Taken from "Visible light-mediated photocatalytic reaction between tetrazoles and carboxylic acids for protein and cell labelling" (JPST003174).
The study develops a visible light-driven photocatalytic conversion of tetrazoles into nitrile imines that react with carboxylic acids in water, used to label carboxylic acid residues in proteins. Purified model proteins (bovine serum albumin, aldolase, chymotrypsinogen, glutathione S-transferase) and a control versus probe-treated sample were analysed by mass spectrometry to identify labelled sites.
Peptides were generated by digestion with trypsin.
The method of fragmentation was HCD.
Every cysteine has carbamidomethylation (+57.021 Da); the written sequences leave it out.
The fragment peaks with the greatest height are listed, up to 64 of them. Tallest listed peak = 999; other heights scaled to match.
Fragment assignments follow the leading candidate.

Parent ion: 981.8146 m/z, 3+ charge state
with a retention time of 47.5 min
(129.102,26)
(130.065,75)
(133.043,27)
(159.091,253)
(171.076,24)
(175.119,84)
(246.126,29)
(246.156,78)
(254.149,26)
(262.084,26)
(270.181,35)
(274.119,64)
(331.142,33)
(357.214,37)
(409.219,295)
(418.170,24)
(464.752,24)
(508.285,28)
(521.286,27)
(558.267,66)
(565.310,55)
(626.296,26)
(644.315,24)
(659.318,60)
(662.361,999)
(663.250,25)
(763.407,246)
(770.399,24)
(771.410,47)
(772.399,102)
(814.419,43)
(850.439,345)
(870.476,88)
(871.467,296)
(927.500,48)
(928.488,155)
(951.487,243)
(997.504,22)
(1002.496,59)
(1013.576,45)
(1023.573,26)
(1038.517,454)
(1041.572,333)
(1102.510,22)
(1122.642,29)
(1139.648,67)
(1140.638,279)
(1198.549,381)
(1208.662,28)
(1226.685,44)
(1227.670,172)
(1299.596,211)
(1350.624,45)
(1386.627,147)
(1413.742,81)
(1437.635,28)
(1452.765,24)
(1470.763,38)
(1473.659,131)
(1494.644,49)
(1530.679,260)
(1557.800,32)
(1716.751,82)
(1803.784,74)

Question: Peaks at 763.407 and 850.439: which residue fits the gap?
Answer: Observed difference: 87.032. Matching residue: serine (S). Residue mass: 87.032.

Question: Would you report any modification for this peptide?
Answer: Yes, the peptide has deamidation on N2.

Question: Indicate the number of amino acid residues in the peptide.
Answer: It contains 28 residues.

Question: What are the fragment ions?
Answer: 175.119 y1 +R, 246.156 y2 +A, 409.219 y3 +Y, 508.285 y4 +V, 565.310 y5 +G, 662.361 y6 +P, 763.407 y7 +T, 850.439 y8 +S, 951.487 y9 +T, 1038.517 y10 +S, 1198.549 y11 +C, 1299.596 y12 +T, 1386.627 y13 +S, 1473.659 y14 +S, 1530.679 y15 +G, 1716.751 y16 +W, 1803.784 y17 +S, 558.267 b5, 659.318 b6 +T, 772.399 b7 +L, 871.467 b8 +V, 928.488 b9 +G, 464.752 b9^2, 1041.572 b10 +I, 521.286 b10^2, 1140.638 b11 +V, 1227.670 b12 +S, 1413.742 b13 +W, 1470.763 b14 +G, 1557.800 b15 +S, 1023.573 b10-H2O, 1122.642 b11-H2O, 1452.765 b14-H2O, 770.399 b15-H2O^2, 1013.576 a10, 254.149 internal PGV, 262.084 internal TC, 270.181 internal LVG, 274.119 internal SW, 357.214 internal GIVS, 418.170 internal SWGS, 133.043 imm. C(cam), 159.091 imm. W

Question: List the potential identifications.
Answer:
#1 KN[Deamidated]GAWTLVGIVSWGSSTCSTSTPGVYAR (95%)

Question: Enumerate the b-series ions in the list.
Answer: b5, b6, b7, b8, b9, b10, b11, b12, b13, b14 and b15.

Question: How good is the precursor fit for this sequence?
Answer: The calculated m/z equals 981.8150; accordingly, the error equals -0.4 ppm.